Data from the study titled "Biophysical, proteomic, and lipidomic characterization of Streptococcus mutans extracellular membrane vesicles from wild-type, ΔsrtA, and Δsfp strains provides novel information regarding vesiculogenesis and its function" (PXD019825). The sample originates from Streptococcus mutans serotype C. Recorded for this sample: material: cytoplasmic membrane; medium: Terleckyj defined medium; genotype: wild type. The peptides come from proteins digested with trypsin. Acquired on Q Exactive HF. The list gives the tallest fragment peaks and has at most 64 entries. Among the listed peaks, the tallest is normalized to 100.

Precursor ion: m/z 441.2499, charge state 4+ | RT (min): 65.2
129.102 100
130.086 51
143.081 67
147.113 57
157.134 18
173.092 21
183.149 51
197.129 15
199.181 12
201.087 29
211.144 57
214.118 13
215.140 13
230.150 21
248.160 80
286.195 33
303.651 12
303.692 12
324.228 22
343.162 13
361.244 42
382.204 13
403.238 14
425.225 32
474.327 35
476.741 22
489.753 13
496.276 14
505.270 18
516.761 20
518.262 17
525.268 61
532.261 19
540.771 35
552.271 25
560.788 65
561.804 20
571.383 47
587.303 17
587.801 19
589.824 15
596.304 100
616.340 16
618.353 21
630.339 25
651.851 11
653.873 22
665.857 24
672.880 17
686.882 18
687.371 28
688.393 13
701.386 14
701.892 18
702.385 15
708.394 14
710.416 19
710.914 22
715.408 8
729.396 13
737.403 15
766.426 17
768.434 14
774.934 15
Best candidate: no confident match